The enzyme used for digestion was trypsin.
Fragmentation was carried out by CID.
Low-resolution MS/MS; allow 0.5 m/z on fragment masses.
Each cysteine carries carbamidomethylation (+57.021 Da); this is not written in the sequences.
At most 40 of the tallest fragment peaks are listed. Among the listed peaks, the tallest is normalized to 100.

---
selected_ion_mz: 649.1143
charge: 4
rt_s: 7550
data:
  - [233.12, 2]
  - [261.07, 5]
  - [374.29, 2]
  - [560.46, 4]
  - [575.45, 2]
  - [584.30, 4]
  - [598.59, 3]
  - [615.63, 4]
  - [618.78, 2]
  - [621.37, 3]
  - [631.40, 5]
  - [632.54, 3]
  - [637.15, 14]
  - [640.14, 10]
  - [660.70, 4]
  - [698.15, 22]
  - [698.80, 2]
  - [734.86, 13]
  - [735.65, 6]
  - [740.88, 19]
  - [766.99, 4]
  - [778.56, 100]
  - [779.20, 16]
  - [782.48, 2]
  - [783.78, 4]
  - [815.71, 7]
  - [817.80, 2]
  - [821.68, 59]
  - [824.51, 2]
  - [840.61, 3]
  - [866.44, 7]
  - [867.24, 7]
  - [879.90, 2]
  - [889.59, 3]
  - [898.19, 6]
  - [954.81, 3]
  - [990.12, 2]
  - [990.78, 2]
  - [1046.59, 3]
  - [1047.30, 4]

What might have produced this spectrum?
MELQLAIDLLNK(+8)EDAAELANK(+8)VK(+8) (99%)

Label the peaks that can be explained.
[(233.12, "a2"), (261.07, "b2"), (374.29, "b3"), (575.45, "y5"), (637.15, "y17³⁺"), (698.15, "y19³⁺"), (734.86, "y20-H2O³⁺"), (740.88, "y20³⁺"), (778.56, "y21³⁺"), (782.48, "b7-NH3"), (821.68, "y22³⁺"), (840.61, "y15²⁺"), (898.19, "y16²⁺"), (954.81, "y17²⁺"), (990.12, "y18²⁺"), (1046.59, "y19²⁺")]